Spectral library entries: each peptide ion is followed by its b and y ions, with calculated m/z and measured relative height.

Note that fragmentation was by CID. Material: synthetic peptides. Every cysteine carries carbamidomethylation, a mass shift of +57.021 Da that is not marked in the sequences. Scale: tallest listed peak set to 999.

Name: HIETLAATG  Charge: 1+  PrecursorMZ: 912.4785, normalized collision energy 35
380.193	30	b3
481.241	50	b4
594.325	200	b5
662.336	30	y7
665.362	529	b6
736.399	959	b7
775.420	10	y8
837.446	999	b8

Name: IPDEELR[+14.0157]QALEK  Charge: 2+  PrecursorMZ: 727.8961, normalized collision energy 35
276.155	80	y2
326.171	40	b3
389.239	70	y3
436.272	30	y7++
455.214	30	b4
460.277	40	y4
498.261	30	b8++
500.793	40	y8++
533.780	130	b9++
565.314	400	y9++
584.256	110	b5
588.335	50	y5
590.322	80	b10++
622.828	300	y10++
654.843	210	b11++
671.354	999	y11++
697.340	100	b6
758.452	80	y6
867.457	80	b7
871.536	130	y7
995.516	50	b8
1000.579	70	y8
1066.553	160	b9
1129.621	60	y9
1179.637	300	b10
1244.648	80	y10
1308.679	260	b11
1341.701	40	y11

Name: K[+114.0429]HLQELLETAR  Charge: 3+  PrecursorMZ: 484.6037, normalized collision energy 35
175.119	40	y1
246.156	70	y2
295.169	120	y5++
311.177	50	b4++
347.204	300	y3
351.711	50	y6++
375.698	120	b5++
380.204	40	b2
416.232	30	y7++
432.240	999	b6++
476.246	909	y4
488.782	60	b7++
493.288	30	b3
536.803	20	y9++
553.304	380	b8++
589.330	649	y5
603.828	70	b9++
605.333	10	y10++
621.347	80	b4
639.346	30	b10++
702.414	50	y6
750.389	110	b5
831.457	30	y7
863.473	160	b6
976.557	20	b7

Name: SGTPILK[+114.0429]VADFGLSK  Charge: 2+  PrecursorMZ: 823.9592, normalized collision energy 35
347.229	20	y3
369.195	20	y7++
404.250	60	y4
418.729	10	y8++
455.771	20	b8++
456.245	40	b5
491.290	10	b9++
551.319	310	y5
569.329	50	b6
596.340	70	y10++
622.338	20	b11++
650.848	20	b12++
652.882	30	y11++
666.346	150	y6
701.409	999	y12++
707.390	20	b13++
737.383	210	y7
750.906	40	b14++
751.932	130	y13++
780.443	40	y14++
811.467	110	b7
836.451	250	y8
910.536	80	b8
981.573	80	b9
1078.589	260	y9
1096.600	140	b10
1191.673	150	y10
1243.668	30	b11
1300.690	20	b12
1304.757	10	y11
1401.810	40	y12
1413.774	40	b13
1500.806	10	b14

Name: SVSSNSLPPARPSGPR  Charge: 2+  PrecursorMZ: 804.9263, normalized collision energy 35
272.172	174	y2
274.140	43	b3
329.193	87	y3
467.764	869	y9++
475.215	43	b5
513.278	869	y5
524.307	304	y10++
562.247	130	b6
567.823	261	y11++
624.844	261	y12++
640.833	348	b13++
668.360	217	y13++
669.379	130	y6
675.331	174	b7
711.876	565	y14++
717.870	130	b15++
740.416	391	y7
761.410	261	y15++
772.384	348	b8
837.469	174	y8
934.522	999	y9
1047.606	217	y10
1096.575	695	b11
1134.638	43	y11
1280.659	87	b13
1337.681	130	b14
1434.734	174	b15

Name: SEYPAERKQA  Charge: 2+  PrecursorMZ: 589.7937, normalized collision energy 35
217.082	120	b2
218.114	40	y2
351.698	20	y6++
380.145	70	b3
400.225	260	y7++
481.756	999	y8++
502.310	90	y4
545.270	170	b9++
546.278	40	y9++
548.235	20	b5
631.352	40	y5
702.389	70	y6
799.442	330	y7
961.474	90	b8
962.505	90	y8

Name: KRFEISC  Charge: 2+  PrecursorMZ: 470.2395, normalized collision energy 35
179.048	899	y1
266.081	859	y2
285.203	80	b2
337.703	50	b5++
379.165	110	y3
381.219	120	b6++
406.192	30	y6++
432.272	40	b3
561.314	280	b4
655.276	60	y5
674.398	999	b5
761.430	689	b6
811.377	100	y6